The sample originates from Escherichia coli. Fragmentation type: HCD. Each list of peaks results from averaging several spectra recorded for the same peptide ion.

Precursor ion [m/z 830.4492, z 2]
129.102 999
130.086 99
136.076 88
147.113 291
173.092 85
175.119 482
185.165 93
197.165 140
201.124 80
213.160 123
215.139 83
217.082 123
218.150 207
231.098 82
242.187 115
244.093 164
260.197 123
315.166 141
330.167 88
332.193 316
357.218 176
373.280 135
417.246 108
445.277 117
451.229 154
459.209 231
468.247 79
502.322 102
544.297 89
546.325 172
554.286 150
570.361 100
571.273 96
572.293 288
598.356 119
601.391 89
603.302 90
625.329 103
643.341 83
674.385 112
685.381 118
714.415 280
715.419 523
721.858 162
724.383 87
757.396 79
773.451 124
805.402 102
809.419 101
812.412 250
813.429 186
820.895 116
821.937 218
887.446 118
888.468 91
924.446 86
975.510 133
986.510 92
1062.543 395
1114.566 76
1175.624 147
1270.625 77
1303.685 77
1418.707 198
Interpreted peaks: y1+ (147.113), y2+ (218.150), y3+ (332.193), y4+ (445.277), y5+ (546.325), y6+ (674.385), y7+ (773.451), y9+ (975.510), y10+ (1062.543), y11+ (1175.624), y12+ (1303.685), y13+ (1418.707), b2+ (242.187), b5+ (598.356), b6+ (685.381), b8+ (887.446), b9+ (986.510), b10+ (1114.566), b14++ (757.396), y1-H2O+ (129.102), y1-NH3+ (130.086), y2-NH3+ (201.124), y3-NH3+ (315.166), y12-H2O++ (643.341), b4-NH3+ (468.247), a5+ (570.361), parent-NH3++ (821.937)
Shortlist:
  KIDQLSSDVQTLNAK - near certain, 99%
PTMs: none | Molecular formula: C70H122N20O26 | Share of listed intensity explained: 46% | Bonds covered: 12 of 14 | Species: Escherichia coli | Residues the ladder does not order: K1-I2, S7-D8